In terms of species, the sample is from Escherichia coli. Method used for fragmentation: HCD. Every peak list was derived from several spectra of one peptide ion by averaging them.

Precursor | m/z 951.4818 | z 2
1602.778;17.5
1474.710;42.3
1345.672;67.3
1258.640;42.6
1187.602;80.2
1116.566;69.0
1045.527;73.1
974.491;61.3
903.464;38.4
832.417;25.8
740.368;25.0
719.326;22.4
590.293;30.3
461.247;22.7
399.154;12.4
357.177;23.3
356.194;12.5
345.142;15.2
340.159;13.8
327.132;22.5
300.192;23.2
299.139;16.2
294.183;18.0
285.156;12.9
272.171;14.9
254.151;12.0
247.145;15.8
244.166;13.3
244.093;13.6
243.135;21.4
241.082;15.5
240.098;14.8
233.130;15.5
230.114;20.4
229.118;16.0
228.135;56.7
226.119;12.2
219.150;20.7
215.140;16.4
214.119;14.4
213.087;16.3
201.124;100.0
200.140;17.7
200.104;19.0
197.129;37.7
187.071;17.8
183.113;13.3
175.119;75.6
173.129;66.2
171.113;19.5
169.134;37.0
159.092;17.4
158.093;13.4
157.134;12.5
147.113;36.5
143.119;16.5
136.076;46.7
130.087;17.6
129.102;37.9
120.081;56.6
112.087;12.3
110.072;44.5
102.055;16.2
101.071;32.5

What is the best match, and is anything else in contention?
  SLVQESAAAAAALEEQASR - 99%

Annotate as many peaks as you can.
y1 (175.119), y4 (461.247), y5 (590.293), y6 (719.326), y7 (832.417), y9 (974.491), y10 (1045.527), y11 (1116.566), y12 (1187.602), y13 (1258.640), y14 (1345.672), y15 (1474.710), y16 (1602.778), b2 (201.124), b3 (300.192), y1-NH3 (158.093), b2-H2O (183.113), a2 (173.129), internal QA (200.104), internal VQ-CO (200.140), internal AAA (214.119), internal LE-CO (215.140), internal VQ (228.135), internal SAA (230.114), internal LE (243.135), internal AAAA (285.156), internal QES-H2O (327.132), internal QES (345.142), internal VQE (357.177), immonium Q (101.071), immonium E (102.055), immonium R-NH3 (112.087)